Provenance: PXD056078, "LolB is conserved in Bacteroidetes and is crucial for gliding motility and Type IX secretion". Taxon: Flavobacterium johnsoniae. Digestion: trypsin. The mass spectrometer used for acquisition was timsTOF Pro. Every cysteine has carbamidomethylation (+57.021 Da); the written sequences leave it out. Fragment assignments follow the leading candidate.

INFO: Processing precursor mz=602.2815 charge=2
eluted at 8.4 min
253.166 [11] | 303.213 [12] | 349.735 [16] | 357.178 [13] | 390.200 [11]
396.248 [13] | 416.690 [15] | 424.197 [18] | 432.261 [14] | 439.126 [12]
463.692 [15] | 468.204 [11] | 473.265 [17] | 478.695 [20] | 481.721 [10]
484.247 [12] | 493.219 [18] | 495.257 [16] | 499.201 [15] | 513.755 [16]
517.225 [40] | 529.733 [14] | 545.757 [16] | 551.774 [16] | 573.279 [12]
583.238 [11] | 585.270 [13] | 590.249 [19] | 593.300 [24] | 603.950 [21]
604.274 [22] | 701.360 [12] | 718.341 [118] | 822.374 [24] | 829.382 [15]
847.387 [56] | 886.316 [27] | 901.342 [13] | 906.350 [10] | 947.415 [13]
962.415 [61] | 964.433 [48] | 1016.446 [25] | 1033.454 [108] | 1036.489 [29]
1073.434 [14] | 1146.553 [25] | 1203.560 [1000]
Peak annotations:
ion	m/z
y2	303.213
y3	432.261
y6	718.341
y7	847.387
y7^2	424.197
y8	962.415
y8^2	481.721
y9	1033.454
y9^2	517.225
y10	1146.553
b4	357.178
b9	901.342
y7-18	829.382
y9-17	1016.446
b5-18	468.204
b6-18	583.238
prec	1203.560
Peptide call: GIADEDGNERK - 0.99
Theoretical neutral mass: 1202.5527 Da | Backbone bonds with an ion: 7 of 10 | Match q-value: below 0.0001 | Protein match: TonB-dependent receptor (SAMN05444388_101576, A0A1M5GUY3) | Order not shown by the fragments: D6-N8, R10-K11